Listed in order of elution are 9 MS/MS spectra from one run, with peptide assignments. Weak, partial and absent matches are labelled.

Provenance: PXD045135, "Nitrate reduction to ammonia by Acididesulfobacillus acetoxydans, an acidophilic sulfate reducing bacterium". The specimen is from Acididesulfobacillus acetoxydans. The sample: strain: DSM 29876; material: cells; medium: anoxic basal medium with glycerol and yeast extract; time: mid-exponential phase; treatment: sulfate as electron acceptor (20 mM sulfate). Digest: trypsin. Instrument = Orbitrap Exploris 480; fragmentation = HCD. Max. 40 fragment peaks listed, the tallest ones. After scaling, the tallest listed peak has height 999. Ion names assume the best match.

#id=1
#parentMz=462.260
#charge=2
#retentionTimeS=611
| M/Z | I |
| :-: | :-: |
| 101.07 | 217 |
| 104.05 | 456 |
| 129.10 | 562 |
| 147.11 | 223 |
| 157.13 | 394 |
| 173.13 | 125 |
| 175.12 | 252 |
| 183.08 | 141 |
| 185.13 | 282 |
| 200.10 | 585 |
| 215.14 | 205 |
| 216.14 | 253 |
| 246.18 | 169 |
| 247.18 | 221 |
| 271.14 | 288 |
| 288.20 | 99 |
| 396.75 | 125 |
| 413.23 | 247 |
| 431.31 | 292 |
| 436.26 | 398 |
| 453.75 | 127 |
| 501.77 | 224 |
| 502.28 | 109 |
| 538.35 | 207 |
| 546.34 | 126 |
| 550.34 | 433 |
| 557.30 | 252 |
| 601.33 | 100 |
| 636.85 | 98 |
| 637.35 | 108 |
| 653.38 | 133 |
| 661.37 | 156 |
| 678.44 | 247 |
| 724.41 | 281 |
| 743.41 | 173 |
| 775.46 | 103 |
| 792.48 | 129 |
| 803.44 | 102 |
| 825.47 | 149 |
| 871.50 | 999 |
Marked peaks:
m/z 175.12: y1
m/z 288.20: y2
m/z 550.34: y4
m/z 678.44: y5
m/z 792.48: y6
m/z 396.75: y6 2+
m/z 775.46: y6-NH3
m/z 453.75: prec-NH3 2+
m/z 104.05: immonium M
Proposed sequence: MNKYVIR - 0.90
Chemical formula: C41H70N12O10S; Cleavages seen: 5 of 6
Likely interfering peptide: LAAQMPLDDKRK, charge 3, m/z 462.59; its peaks: y1 147.11, b2 185.13, y3 431.31, y4 546.34, y5 661.37, y7 871.50

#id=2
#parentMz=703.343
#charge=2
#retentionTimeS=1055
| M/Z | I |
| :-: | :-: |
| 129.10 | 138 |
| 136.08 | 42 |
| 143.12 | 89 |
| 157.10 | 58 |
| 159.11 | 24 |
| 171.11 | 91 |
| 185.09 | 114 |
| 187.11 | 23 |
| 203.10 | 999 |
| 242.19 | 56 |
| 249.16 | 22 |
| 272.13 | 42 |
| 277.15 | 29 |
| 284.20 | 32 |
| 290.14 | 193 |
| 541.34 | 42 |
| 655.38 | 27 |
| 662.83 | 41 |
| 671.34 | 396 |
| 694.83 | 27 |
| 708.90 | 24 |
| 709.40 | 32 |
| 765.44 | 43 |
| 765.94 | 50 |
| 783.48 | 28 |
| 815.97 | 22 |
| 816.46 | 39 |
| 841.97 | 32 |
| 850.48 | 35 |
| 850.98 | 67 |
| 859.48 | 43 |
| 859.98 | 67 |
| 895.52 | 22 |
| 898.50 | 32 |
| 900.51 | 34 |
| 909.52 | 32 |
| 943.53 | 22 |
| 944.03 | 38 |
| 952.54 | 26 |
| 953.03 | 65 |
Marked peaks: none made
Proposed sequence: no confident match

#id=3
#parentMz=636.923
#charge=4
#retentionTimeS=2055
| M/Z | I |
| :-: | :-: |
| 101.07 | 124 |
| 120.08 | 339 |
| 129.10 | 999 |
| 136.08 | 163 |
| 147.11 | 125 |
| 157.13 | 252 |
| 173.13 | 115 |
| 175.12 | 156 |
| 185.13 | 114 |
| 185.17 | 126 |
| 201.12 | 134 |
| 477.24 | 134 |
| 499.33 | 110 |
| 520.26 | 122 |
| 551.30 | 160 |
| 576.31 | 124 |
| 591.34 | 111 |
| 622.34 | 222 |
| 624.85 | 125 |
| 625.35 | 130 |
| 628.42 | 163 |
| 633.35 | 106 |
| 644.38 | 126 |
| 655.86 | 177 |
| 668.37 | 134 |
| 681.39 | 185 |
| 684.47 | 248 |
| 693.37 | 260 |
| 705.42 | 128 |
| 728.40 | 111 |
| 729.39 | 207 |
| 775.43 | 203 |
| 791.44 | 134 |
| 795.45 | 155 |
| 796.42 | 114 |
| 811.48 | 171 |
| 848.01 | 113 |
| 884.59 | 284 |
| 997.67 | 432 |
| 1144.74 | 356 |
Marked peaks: none made
Proposed sequence: no confident match

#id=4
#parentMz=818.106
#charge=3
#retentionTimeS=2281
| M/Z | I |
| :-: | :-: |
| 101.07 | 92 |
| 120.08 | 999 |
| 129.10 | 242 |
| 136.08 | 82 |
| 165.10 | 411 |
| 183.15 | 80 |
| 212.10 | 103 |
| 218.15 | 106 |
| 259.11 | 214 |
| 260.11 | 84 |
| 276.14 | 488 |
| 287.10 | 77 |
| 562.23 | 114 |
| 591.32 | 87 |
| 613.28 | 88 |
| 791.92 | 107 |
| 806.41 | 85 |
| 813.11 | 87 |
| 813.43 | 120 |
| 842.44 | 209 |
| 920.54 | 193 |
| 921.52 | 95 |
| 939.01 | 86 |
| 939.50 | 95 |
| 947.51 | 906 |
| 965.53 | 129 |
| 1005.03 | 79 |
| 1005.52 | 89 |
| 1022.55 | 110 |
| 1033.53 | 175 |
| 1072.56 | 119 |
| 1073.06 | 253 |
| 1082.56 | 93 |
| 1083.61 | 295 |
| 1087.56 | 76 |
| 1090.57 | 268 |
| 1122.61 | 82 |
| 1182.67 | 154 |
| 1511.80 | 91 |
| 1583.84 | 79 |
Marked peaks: none made
Proposed sequence: not identified

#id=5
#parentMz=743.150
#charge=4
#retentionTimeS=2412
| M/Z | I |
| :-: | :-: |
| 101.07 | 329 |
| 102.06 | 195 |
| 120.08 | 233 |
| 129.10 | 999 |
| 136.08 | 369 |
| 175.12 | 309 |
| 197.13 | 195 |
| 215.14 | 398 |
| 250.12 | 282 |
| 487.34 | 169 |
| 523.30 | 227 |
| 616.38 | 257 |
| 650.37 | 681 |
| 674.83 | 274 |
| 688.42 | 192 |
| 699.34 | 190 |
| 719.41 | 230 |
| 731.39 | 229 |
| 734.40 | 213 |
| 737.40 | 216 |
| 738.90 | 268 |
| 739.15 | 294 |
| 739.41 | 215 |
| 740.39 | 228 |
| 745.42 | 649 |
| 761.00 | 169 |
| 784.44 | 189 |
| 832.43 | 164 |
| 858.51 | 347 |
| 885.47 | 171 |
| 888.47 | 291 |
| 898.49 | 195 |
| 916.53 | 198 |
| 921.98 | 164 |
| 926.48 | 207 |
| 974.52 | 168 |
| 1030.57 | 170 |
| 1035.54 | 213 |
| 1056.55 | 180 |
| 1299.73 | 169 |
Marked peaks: none made
Proposed sequence: no confident match

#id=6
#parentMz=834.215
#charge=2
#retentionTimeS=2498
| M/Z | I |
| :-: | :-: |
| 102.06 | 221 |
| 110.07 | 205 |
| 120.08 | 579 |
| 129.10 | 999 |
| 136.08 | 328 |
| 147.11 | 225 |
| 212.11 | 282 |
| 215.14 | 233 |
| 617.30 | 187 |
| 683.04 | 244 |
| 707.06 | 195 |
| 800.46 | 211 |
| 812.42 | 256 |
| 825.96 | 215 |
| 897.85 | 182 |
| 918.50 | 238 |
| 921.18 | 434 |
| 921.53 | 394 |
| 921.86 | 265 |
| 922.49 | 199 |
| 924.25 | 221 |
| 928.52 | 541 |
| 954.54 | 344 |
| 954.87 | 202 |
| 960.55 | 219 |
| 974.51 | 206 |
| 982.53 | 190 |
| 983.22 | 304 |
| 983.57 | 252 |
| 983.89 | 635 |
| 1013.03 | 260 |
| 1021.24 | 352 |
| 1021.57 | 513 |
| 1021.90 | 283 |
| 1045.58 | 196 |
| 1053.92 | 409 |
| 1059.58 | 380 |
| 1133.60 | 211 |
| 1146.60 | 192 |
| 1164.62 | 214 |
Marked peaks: none made
Proposed sequence: no reliable match

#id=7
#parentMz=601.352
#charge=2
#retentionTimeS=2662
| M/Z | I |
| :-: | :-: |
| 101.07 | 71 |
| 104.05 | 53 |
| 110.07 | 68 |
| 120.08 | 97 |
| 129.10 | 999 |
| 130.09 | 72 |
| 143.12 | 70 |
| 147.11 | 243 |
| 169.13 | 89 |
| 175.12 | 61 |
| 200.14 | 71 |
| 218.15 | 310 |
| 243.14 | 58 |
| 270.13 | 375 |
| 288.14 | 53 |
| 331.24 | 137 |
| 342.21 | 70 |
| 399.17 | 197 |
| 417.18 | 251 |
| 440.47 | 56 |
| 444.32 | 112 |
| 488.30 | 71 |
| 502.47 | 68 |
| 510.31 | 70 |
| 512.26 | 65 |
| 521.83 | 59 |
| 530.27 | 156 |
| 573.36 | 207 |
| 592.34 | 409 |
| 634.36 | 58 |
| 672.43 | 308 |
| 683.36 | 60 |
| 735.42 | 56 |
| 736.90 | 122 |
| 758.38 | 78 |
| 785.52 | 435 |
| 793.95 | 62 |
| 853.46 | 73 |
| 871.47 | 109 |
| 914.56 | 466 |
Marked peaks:
m/z 147.11: y1
m/z 331.24: y3
m/z 573.36: y5
m/z 672.43: y6
m/z 530.27: b4
m/z 871.47: b7
m/z 129.10: y1-H2O
m/z 130.09: y1-NH3
m/z 512.26: b4-H2O
m/z 853.46: b7-H2O
m/z 592.34: prec-H2O 2+
m/z 342.21: internal-VLE
m/z 104.05: immonium M
m/z 143.12: immonium K(ac)
Proposed sequence: EMVK[Acetyl]VLEALK - 0.55; [Acetyl]-EMVKVLEALK - 0.10
Localization is not certain.

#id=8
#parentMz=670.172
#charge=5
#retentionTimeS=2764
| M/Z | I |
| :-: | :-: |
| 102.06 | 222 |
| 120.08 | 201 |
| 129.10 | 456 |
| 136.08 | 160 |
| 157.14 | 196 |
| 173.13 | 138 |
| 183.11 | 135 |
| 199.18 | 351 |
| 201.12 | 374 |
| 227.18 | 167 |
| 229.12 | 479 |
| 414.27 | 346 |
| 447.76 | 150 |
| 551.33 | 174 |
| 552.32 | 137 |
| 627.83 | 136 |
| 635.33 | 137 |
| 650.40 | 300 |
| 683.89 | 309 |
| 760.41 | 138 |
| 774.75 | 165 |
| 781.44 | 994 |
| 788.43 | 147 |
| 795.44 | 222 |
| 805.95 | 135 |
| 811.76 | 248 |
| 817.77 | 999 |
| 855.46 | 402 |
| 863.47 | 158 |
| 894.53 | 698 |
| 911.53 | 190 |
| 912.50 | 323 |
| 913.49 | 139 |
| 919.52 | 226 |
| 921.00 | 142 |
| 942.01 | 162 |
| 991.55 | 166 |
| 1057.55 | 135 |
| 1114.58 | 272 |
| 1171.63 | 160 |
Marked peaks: none made
Proposed sequence: no peptide assigned

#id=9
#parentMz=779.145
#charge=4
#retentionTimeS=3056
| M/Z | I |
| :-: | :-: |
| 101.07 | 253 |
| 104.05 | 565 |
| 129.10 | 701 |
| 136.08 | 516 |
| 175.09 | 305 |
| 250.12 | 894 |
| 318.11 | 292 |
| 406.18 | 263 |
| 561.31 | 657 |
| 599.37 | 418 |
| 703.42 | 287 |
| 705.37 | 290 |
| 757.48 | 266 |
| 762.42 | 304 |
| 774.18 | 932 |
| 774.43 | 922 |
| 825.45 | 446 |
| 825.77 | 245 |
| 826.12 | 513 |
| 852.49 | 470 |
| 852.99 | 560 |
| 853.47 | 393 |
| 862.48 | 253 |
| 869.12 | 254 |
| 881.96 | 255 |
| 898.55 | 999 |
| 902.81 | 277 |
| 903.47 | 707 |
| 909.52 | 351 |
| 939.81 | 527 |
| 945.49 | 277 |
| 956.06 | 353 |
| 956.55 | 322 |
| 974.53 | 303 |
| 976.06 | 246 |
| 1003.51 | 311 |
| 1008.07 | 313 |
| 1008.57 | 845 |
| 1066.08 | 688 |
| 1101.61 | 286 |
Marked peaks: none made
Proposed sequence: none found